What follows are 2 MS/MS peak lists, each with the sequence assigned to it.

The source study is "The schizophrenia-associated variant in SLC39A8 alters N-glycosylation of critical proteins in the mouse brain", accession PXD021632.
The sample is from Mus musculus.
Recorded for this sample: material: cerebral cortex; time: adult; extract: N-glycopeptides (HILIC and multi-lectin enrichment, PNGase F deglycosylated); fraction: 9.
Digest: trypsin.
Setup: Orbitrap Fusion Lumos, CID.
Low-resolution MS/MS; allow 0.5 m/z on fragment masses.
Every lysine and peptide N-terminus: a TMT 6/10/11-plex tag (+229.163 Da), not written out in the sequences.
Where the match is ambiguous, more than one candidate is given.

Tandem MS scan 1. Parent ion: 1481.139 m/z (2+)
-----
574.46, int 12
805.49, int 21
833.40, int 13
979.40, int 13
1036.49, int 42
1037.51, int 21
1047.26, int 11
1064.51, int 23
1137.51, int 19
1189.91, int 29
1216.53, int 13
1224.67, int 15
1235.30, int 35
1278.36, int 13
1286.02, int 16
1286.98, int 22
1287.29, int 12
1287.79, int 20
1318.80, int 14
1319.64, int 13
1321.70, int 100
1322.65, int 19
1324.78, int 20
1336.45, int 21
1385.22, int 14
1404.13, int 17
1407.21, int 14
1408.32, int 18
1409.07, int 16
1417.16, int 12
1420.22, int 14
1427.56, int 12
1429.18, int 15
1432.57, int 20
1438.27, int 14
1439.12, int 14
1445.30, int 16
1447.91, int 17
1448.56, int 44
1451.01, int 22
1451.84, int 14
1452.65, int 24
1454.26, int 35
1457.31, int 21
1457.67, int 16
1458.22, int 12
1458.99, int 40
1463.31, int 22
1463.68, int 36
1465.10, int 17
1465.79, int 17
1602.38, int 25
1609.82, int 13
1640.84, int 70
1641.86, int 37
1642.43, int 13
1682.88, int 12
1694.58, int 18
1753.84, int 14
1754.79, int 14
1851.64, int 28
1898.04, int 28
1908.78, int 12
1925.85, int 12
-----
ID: GGGGNSSSSGSGSGSGSGSPSTGSSGSSSSPGAR (confidence 90%)
Mods: only the fixed ones
Peak identities: 1321.70 y15, 1640.84 b19, 1036.49 y12, 1641.86 b19 13C, 1898.04 y23, 1064.51 b11, 1037.51 y12 13C, 1324.78 a15, 1322.65 y15 13C, 1137.51 y13, 1465.79 y17, 1224.67 y14, 1754.79 y21 13C, 1753.84 y21, 833.40 b8, 979.40 y11, 1609.82 y19, 574.46 y6, 1925.85 b22, 1908.78 b22-NH3

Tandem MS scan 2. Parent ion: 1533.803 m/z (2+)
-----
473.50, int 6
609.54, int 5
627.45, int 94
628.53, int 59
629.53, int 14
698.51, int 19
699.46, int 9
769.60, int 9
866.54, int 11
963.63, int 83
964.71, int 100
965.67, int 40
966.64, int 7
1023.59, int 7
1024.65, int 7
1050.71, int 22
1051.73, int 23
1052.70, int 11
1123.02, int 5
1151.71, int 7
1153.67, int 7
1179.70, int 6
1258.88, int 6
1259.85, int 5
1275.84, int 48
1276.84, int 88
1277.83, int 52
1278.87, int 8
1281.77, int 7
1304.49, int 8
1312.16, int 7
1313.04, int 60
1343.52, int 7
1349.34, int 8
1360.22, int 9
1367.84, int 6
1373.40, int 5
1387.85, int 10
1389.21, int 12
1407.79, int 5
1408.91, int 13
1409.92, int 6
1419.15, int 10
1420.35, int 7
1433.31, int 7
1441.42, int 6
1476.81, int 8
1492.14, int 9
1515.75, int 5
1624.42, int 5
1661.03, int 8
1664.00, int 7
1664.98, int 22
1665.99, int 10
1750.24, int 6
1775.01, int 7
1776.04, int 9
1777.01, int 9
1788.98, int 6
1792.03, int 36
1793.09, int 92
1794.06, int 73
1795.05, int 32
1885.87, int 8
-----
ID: GGTPPQQQQQQQQQPGASPPAAPGPK (confidence 99%)
Mods: only the fixed ones
Peak identities: 627.45 y4, 963.63 y8, 1275.84 y12, 1792.03 b14, 1050.71 y9, 698.51 y5, 866.54 y7, 1776.04 b14-NH3 13C, 699.46 y5 13C, 769.60 y6, 1775.01 b14-NH3, 1664.00 b13, 1151.71 b9, 1023.59 b8, 1258.88 y12-NH3, 473.50 y2, 609.54 y4-H2O, 1407.79 b11, 1259.85 y12-NH3 13C